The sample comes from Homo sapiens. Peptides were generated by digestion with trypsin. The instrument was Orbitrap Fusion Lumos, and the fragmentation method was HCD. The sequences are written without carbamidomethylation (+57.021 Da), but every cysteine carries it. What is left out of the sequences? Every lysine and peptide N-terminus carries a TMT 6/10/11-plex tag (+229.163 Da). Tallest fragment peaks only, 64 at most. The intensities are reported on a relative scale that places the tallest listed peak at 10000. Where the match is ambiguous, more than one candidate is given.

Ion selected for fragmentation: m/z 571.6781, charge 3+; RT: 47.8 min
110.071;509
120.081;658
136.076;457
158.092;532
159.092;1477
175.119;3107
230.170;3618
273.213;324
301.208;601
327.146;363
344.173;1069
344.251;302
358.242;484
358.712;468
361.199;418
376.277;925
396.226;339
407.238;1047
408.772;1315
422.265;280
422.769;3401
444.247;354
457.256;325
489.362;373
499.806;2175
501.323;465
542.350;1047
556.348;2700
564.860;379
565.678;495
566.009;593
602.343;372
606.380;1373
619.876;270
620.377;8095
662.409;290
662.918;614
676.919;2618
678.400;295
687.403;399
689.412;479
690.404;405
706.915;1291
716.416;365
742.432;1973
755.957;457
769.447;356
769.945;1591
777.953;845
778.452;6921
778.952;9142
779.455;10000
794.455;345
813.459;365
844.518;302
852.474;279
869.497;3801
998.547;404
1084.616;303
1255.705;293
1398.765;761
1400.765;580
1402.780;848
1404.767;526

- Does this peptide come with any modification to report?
  No, there is none to report.

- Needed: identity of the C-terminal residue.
  Arginine, i.e. R.

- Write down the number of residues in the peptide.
  A total of 11 residues.

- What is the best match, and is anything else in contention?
  #1 AGKEPGLQIWR	high

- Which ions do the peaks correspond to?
  158.092 → y_1-17
159.092 → W immonium
175.119 → y_1
230.170 → intact tag
273.213 → a_1
301.208 → b_1
344.173 → y_2-17
358.242 → b_3^2
361.199 → y_2
396.226 → internal PGLQ
422.769 → b_4^2
457.256 → y_3-17
499.806 → b_6^2
556.348 → b_7^2
565.678 → prec-18^3
566.009 → prec-17^3
602.343 → y_4
620.377 → b_8^2
676.919 → b_9^2
678.400 → y_9^2
706.915 → y_10^2
844.518 → b_4
852.474 → y_7-17
869.497 → y_7
998.547 → y_8

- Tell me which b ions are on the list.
  b1, b3, b4, b6, b7, b8 and b9.

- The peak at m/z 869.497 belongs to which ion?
  That peak, m/z 869.497, is y_7: the last 7 residues (PGLQIWR), charge 1+.